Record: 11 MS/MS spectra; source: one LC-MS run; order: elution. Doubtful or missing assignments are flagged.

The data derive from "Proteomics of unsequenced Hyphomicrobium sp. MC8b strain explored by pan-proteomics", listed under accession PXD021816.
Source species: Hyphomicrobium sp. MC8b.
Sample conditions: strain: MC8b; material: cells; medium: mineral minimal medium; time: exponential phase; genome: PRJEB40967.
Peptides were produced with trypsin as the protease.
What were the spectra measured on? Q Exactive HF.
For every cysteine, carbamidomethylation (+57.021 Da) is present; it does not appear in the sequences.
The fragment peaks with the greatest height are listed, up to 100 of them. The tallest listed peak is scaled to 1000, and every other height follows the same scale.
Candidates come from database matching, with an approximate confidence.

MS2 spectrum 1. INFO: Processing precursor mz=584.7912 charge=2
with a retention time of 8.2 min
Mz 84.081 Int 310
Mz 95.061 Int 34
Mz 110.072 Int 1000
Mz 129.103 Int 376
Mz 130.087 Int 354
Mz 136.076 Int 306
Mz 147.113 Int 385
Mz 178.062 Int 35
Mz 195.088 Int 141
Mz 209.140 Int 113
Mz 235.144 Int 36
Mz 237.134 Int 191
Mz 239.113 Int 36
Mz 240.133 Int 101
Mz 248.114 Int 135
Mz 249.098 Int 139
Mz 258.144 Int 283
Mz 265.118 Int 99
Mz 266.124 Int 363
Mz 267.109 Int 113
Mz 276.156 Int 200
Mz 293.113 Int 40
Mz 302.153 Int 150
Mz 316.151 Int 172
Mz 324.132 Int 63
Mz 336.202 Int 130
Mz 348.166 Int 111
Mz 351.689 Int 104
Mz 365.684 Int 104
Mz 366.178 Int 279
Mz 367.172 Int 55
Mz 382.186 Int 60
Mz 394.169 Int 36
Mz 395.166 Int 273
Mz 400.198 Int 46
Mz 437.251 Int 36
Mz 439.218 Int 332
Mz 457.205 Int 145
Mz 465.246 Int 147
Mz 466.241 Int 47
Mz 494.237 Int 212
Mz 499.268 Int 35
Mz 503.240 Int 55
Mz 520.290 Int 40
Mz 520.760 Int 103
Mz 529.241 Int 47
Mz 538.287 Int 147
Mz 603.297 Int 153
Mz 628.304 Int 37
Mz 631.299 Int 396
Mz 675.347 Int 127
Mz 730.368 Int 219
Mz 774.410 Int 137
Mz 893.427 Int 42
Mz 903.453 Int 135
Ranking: unidentified
Measured neutral mass: 1167.568 Da

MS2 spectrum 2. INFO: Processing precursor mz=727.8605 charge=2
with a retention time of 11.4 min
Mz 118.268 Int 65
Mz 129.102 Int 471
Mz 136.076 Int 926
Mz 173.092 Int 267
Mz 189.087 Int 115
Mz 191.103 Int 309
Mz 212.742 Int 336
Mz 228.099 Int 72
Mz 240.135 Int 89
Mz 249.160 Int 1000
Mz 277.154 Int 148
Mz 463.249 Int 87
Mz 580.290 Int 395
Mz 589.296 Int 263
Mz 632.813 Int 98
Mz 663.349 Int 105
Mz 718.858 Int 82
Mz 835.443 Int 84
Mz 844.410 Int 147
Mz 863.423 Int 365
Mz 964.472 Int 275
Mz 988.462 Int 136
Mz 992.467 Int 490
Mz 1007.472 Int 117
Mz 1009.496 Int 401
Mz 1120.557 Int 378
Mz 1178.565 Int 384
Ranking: not identified
Measured neutral mass: 1453.706 Da

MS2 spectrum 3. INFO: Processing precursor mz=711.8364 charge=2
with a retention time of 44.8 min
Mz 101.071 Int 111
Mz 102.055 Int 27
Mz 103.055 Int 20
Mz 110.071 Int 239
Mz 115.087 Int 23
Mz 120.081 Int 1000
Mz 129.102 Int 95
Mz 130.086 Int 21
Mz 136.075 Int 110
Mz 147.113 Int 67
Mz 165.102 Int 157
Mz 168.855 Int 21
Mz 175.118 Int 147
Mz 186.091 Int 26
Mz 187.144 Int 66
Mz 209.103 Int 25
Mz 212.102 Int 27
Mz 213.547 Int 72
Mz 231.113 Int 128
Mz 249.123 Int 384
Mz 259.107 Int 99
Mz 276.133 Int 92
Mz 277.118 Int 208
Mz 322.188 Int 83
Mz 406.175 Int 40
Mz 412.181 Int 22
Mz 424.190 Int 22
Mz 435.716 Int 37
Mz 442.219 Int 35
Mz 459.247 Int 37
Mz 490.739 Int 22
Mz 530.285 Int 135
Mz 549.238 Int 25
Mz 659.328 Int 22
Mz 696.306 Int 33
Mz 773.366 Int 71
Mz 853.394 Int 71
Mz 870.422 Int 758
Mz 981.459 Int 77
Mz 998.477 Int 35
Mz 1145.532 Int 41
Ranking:
  EFFQPNEAHFR selected as M+1: 99%
Theoretical neutral mass: 1420.6524 Da; Measured neutral mass: 1421.658 Da (M+1 peak); Stretches of unproven order: E1-F2
Fragment ions: {"175.118": "y1+", "322.188": "y2+", "459.247": "y3+", "530.285": "y4+", "659.328": "y5+", "773.366": "y6+", "870.422": "y7+", "435.716": "y7++", "998.477": "y8+", "1145.532": "y9+", "277.118": "b2+", "424.190": "b3+", "442.219": "y3-NH3+", "853.394": "y7-NH3+", "981.459": "y8-NH3+", "490.739": "y8-H2O++", "259.107": "b2-H2O+", "406.175": "b3-H2O+", "102.055": "a1+", "249.123": "a2+", "209.103": "internal AH", "212.102": "internal PN", "276.133": "internal FQ", "412.181": "internal PNEA", "549.238": "internal PNEAH", "696.306": "internal PNEAHF", "101.071": "imm. Q", "110.071": "imm. H", "120.081": "imm. F"}

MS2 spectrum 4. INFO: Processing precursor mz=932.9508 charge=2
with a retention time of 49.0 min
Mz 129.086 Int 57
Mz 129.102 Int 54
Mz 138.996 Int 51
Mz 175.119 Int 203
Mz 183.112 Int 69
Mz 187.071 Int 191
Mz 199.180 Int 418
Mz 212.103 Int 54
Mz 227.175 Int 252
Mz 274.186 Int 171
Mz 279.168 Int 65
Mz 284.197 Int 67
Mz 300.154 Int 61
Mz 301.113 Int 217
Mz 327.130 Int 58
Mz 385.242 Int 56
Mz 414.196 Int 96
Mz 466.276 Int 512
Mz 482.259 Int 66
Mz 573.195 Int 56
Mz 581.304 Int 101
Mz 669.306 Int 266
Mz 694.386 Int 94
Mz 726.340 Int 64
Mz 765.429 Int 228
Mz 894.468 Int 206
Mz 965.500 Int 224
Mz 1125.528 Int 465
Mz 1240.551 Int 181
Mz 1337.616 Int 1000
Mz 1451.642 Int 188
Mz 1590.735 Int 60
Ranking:
  LLGENPDCAEALDKYR selected as M+1: 99%
Theoretical neutral mass: 1862.8833 Da; Measured neutral mass: 1863.887 Da (M+1 peak); Stretches of unproven order: K14-Y15
Fragment ions: {"175.119": "y1+", "466.276": "y3+", "581.304": "y4+", "694.386": "y5+", "765.429": "y6+", "894.468": "y7+", "965.500": "y8+", "1125.528": "y9+", "1240.551": "y10+", "1337.616": "y11+", "669.306": "y11++", "1451.642": "y12+", "726.340": "y12++", "227.175": "b2+", "284.197": "b3+", "199.180": "a2+", "187.071": "internal GE", "212.103": "internal NP", "300.154": "internal LGE", "301.113": "internal GEN", "327.130": "internal NPD", "414.196": "internal LGEN", "573.195": "internal PDCAE"}

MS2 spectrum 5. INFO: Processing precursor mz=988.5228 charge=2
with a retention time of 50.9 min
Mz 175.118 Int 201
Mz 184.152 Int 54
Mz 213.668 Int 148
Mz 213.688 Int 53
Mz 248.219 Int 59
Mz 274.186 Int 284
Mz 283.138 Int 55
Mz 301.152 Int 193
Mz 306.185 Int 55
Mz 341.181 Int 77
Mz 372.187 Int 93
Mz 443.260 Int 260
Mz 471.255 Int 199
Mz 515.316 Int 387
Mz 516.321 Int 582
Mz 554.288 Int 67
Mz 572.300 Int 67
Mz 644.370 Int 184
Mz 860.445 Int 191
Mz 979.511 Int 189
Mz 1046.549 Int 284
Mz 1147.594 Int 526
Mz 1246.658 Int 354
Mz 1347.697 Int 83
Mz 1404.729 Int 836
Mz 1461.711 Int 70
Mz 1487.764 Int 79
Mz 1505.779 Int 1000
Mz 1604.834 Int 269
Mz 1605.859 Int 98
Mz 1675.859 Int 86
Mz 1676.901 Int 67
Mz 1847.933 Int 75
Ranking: not identified
Measured neutral mass: 1975.031 Da

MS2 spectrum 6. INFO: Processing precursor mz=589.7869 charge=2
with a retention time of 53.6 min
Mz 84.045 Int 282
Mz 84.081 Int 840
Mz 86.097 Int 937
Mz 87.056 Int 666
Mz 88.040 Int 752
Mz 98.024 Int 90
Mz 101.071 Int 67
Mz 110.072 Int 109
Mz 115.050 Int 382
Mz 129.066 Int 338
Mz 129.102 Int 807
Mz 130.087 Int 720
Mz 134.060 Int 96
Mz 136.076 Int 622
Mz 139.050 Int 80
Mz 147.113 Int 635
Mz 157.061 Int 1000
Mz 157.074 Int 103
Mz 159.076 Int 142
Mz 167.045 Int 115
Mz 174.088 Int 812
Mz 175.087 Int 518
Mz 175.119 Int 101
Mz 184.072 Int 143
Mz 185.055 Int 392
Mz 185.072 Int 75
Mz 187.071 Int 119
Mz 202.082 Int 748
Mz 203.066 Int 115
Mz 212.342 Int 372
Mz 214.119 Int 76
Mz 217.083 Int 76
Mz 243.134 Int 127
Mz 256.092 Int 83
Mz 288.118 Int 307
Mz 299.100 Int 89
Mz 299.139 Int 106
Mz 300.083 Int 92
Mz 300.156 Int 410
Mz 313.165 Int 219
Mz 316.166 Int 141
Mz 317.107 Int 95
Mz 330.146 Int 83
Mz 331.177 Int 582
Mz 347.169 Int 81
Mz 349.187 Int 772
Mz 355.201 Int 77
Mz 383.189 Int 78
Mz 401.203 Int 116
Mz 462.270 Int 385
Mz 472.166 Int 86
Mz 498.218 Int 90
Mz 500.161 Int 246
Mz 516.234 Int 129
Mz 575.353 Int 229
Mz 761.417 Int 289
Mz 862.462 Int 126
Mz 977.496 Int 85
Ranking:
  NSDTGELLW[+15.9949]K: 90%
Theoretical neutral mass: 1177.5615 Da; Measured neutral mass: 1177.559 Da; Stretches of unproven order: N1-S2, G5-E6
Fragment ions: {"147.113": "y1+", "349.187": "y2+", "462.270": "y3+", "575.353": "y4+", "761.417": "y6+", "862.462": "y7+", "977.496": "y8+", "202.082": "b2+", "317.107": "b3+", "129.102": "y1-H2O+", "130.087": "y1-NH3+", "331.177": "y2-H2O+", "184.072": "b2-H2O+", "185.055": "b2-NH3+", "299.100": "b3-H2O+", "300.083": "b3-NH3+", "87.056": "a1+", "174.088": "a2+", "159.076": "internal TG", "187.071": "internal GE", "203.066": "internal SD", "217.083": "internal DT", "243.134": "internal EL", "288.118": "internal TGE", "300.156": "internal GEL", "316.166": "internal LW[+15.9949]", "401.203": "internal TGEL", "84.045": "imm. E-H2O", "84.081": "imm. K-NH3", "86.097": "imm. L/I", "88.040": "imm. D"}

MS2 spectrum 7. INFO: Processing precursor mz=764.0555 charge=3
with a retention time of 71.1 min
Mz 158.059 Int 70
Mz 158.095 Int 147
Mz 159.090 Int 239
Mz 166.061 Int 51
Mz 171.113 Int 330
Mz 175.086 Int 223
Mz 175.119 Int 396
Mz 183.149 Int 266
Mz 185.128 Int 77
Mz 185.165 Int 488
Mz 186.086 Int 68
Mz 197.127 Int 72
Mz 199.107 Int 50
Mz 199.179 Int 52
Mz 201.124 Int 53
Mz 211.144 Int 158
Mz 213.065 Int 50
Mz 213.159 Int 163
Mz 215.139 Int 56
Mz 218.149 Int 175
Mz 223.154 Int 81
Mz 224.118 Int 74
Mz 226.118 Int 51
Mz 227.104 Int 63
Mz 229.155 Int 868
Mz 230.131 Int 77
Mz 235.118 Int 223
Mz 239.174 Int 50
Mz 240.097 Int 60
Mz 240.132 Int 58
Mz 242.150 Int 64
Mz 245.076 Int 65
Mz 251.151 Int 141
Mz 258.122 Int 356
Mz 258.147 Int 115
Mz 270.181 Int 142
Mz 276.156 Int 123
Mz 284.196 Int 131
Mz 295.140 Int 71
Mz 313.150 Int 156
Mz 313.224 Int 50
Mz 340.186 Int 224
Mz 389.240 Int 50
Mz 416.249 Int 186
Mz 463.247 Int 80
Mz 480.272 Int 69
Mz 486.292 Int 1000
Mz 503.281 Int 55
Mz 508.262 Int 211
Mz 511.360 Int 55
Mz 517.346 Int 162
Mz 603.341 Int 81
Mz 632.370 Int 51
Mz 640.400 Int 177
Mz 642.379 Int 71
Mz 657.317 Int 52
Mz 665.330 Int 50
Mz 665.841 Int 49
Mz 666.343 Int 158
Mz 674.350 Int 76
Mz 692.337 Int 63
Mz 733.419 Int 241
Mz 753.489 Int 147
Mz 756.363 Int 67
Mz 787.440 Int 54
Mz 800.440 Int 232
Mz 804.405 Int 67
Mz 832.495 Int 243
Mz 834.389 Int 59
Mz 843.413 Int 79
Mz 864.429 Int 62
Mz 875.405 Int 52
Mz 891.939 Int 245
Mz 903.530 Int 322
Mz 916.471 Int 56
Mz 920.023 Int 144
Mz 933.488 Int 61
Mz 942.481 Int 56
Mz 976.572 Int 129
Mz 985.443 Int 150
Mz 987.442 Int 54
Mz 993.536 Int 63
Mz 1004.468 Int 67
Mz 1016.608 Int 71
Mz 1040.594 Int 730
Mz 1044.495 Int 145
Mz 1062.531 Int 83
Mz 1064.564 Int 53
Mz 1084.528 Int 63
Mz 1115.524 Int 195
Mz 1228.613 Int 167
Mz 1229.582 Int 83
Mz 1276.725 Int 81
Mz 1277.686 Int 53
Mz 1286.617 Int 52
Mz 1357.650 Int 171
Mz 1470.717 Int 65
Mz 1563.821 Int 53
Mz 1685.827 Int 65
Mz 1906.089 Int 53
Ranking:
  WAIHPSQIELANEIYSPTAK, carrying a sodium ion in place of a proton (+21.982 Da) at an undetermined site: 90%
Measured neutral mass: 2289.145 Da
Fragment ions: {"218.149": "y2+", "416.249": "y4+", "503.281": "y5+", "666.343": "y6+", "1044.495": "y9+", "1115.524": "y10+", "1228.613": "y11+", "1357.650": "y12+", "1470.717": "y13+", "1685.827": "y15+", "843.413": "y15++", "891.939": "y16++", "258.122": "b2+", "508.262": "b4+", "933.488": "b8+", "1062.531": "b9+", "756.363": "b13++", "201.124": "y2-NH3+", "916.471": "b8-NH3+", "230.131": "a2+", "480.272": "a4+", "295.140": "internal PSQ-H2O", "313.150": "internal PSQ", "159.090": "imm. W"}

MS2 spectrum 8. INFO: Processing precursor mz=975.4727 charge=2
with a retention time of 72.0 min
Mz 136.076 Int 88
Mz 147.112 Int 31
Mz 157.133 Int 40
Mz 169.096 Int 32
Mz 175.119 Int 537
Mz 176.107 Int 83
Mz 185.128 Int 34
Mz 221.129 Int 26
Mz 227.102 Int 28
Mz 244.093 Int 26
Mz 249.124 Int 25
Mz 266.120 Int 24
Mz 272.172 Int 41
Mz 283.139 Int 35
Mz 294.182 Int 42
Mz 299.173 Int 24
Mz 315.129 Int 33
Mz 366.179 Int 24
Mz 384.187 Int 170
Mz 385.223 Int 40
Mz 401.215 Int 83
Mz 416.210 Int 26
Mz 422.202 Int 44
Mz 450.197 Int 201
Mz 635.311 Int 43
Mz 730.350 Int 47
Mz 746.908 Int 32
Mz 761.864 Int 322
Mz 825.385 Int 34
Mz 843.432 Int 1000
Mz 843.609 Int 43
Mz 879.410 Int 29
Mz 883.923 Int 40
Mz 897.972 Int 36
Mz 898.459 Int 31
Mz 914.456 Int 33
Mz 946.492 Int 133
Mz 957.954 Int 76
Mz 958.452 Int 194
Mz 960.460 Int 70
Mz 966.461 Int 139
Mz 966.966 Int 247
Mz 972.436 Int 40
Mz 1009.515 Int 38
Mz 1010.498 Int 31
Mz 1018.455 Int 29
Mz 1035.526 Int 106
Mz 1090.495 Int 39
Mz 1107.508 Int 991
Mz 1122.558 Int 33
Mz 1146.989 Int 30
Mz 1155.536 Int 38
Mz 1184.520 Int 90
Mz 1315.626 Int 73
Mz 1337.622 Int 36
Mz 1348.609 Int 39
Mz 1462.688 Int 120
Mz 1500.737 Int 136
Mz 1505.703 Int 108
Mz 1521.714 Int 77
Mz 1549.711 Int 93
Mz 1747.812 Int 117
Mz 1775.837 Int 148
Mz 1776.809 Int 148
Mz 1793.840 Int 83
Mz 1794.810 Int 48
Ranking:
  LAGGEPANFLDIGGGASPER, carrying a sodium ion in place of a proton (+21.982 Da) at an undetermined site: 90%
Measured neutral mass: 1948.931 Da
Fragment ions: {"175.119": "y1+", "401.215": "y3+", "730.350": "y8+", "843.432": "y9+", "958.452": "y10+", "1500.737": "y15+", "185.128": "b2+", "299.173": "b4+", "450.197": "b5+", "879.410": "b9+", "1107.508": "b11+", "1462.688": "b16+", "1549.711": "b17+", "1775.837": "b19+", "384.187": "y3-NH3+", "1315.626": "y13-NH3+", "1747.812": "y18-H2O+", "1090.495": "b11-NH3+", "157.133": "a2+", "422.202": "a5+", "966.461": "precursor-H2O++", "966.966": "precursor-NH3++", "169.096": "internal PA", "227.102": "internal PE", "283.139": "internal PAN"}

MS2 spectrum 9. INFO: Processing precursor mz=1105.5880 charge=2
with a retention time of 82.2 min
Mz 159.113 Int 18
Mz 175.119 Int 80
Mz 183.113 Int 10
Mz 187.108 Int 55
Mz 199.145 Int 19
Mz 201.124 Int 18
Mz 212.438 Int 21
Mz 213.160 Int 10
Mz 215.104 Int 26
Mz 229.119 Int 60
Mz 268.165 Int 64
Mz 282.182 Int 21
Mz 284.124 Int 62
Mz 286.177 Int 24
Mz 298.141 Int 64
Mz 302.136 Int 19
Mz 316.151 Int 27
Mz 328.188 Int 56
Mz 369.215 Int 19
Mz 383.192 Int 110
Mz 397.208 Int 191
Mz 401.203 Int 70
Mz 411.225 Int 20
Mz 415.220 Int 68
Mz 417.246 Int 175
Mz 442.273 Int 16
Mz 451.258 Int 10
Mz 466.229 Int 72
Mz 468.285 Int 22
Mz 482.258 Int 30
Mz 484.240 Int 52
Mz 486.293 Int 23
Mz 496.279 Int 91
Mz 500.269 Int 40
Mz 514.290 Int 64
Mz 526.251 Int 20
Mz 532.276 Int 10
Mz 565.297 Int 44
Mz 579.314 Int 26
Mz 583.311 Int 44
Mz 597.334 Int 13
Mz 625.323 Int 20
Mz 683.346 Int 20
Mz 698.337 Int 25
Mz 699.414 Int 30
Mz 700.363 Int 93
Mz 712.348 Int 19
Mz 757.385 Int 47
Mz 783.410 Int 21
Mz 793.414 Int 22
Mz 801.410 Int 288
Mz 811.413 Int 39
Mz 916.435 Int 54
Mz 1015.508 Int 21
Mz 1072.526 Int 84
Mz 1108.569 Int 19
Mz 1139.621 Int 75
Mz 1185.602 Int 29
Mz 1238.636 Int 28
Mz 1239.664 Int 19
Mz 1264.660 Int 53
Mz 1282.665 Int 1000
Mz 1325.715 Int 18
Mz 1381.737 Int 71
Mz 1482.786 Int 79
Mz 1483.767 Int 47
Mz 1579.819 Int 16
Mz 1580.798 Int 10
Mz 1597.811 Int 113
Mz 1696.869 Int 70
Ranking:
  IDVAIVDTVPLGVDTPADLER selected as M+2: 90%
Theoretical neutral mass: 2207.1685 Da; Measured neutral mass: 2209.161 Da (M+2 peak); Stretches of unproven order: I1-D2, A4-I5, P16-A17, L19-E20
Fragment ions: {"175.119": "y1+", "417.246": "y3+", "532.276": "y4+", "700.363": "y6+", "801.410": "y7+", "916.435": "y8+", "1015.508": "y9+", "1072.526": "y10+", "1185.602": "y11+", "1282.665": "y12+", "1381.737": "y13+", "1482.786": "y14+", "1597.811": "y15+", "1696.869": "y16+", "229.119": "b2+", "328.188": "b3+", "1264.660": "y12-H2O+", "201.124": "a2+", "187.108": "internal DV-CO", "213.160": "internal IV", "215.104": "internal DV", "268.165": "internal PLG", "284.124": "internal PAD", "298.141": "internal VDT-H2O", "316.151": "internal VDT", "397.208": "internal PADL", "415.220": "internal VDTV", "482.258": "internal PLGVD", "526.251": "internal PADLE", "583.311": "internal PLGVDT"}

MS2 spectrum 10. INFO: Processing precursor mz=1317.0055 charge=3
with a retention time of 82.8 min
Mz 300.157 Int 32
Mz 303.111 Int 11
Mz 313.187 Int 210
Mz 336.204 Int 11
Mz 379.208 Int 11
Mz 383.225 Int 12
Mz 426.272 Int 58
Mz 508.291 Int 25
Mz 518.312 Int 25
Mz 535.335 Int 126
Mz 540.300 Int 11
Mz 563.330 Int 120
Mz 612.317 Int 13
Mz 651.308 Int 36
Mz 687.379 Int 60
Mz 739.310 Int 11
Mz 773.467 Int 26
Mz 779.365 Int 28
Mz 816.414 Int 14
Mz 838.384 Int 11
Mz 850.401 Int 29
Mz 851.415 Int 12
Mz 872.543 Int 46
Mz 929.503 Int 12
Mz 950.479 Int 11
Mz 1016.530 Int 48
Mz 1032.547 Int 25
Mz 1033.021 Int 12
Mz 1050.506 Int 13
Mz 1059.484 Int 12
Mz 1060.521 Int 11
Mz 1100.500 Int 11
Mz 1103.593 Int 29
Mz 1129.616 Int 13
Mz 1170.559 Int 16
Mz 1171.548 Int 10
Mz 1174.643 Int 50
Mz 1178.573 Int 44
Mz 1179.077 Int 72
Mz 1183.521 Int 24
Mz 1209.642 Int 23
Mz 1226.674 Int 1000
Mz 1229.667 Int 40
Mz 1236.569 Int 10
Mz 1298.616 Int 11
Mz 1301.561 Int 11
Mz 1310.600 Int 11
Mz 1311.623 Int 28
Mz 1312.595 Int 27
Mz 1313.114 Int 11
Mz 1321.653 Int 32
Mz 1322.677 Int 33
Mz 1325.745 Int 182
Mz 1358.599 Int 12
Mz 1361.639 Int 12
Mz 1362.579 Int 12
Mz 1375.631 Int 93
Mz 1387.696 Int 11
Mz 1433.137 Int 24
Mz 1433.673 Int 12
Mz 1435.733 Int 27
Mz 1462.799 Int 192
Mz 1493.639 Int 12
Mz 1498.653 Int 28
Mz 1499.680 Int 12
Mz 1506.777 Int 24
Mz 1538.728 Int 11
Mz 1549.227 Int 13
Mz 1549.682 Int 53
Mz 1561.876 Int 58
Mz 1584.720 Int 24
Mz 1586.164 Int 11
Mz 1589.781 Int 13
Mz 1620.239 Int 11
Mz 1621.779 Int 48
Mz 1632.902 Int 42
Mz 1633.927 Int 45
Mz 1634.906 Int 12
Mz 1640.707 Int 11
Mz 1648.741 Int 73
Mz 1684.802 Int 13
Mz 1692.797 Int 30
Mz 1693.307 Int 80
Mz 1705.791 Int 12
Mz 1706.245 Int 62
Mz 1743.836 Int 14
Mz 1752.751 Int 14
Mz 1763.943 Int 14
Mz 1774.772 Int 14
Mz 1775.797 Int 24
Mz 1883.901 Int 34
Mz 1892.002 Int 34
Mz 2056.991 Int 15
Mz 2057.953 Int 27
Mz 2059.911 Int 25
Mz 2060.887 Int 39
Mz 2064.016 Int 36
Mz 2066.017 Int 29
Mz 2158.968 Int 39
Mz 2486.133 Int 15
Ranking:
  AIQLHPLVCAAFNADFDGDQ[+0.9840]MAVHVPLSLEAQLEAR selected as M+1: 65%
  AIQLHPLVCAAFNADFDGDQMAVHVPLSLEAQLEAR selected as M+2: 20%
Measured neutral mass: 3947.995 Da (M+1 peak)
Fragment ions for the leading candidate: {"687.379": "y6+", "816.414": "y7+", "929.503": "y8+", "1016.530": "y9+", "1129.616": "y10+", "1226.674": "y11+", "1325.745": "y12+", "1462.799": "y13+", "1561.876": "y14+", "1632.902": "y15+", "1763.943": "y16+", "1033.021": "y19++", "1538.728": "y28++", "1693.307": "y31++", "313.187": "b3+", "426.272": "b4+", "563.330": "b5+", "773.467": "b7+", "872.543": "b8+", "1032.547": "b9+", "1103.593": "b10+", "1174.643": "b11+", "1435.733": "b13+", "1506.777": "b14+", "1883.901": "b17+", "2486.133": "b23+", "1361.639": "b25++", "300.157": "y5-NH3++", "1209.642": "y11-NH3+", "1684.802": "y31-NH3++", "535.335": "a5+", "303.111": "internal CAA", "336.204": "internal VHV", "379.208": "internal QLH", "540.300": "internal PLSLE", "612.317": "internal PLVCAA"}

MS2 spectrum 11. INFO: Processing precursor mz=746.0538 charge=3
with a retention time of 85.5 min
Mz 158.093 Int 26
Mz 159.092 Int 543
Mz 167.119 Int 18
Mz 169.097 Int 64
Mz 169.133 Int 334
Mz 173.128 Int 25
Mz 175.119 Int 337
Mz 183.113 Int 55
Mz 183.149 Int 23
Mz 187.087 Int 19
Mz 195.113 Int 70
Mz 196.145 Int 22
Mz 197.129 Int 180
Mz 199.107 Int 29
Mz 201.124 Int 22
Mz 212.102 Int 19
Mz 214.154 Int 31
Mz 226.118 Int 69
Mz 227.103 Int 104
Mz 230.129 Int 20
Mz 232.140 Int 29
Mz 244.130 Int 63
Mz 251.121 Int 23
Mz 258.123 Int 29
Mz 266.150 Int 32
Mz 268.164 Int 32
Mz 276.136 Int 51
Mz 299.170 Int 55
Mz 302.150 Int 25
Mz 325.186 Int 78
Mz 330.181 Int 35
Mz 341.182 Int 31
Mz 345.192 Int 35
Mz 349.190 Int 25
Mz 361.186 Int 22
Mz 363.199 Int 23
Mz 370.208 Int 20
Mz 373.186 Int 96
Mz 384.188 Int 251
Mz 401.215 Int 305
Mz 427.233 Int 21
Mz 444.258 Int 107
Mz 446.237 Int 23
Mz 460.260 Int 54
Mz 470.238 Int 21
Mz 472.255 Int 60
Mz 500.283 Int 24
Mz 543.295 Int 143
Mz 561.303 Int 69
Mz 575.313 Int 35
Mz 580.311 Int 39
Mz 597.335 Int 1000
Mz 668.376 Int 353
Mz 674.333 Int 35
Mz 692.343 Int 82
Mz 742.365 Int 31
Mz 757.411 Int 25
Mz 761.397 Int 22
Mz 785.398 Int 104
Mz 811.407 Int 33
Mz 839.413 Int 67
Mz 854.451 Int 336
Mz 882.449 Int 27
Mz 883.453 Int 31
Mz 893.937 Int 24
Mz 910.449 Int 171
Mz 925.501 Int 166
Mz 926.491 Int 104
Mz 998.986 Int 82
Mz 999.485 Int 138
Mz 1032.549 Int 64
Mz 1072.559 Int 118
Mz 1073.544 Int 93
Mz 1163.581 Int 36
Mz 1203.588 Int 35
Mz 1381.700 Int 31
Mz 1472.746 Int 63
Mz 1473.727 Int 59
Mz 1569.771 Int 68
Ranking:
  AGFPVPPPPATMFAWAPVPER selected as M+1: 99%
Theoretical neutral mass: 2234.1347 Da; Measured neutral mass: 2235.140 Da (M+1 peak); Stretches of unproven order: A1-F3, P9-T11, P19-E20
Fragment ions: {"175.119": "y1+", "401.215": "y3+", "500.283": "y4+", "597.335": "y5+", "299.170": "y5++", "668.376": "y6+", "854.451": "y7+", "925.501": "y8+", "1072.559": "y9+", "1203.588": "y10+", "1472.746": "y13+", "1569.771": "y14+", "785.398": "y14++", "882.449": "y16++", "276.136": "b3+", "373.186": "b4+", "472.255": "b5+", "1032.549": "b11+", "1163.581": "b12+", "1381.700": "b14+", "158.093": "y1-NH3+", "384.188": "y3-NH3+", "580.311": "y5-NH3+", "1073.544": "y20-H2O++", "258.123": "b3-H2O+", "345.192": "a4+", "444.258": "a5+", "167.119": "internal PP-CO", "169.097": "internal PA", "169.133": "internal PV-CO", "195.113": "internal PP", "197.129": "internal PV", "199.107": "internal PE-CO", "227.103": "internal PE", "266.150": "internal PPA", "268.164": "internal APV", "302.150": "internal GFP", "561.303": "internal PPPPAT", "159.092": "imm. W"}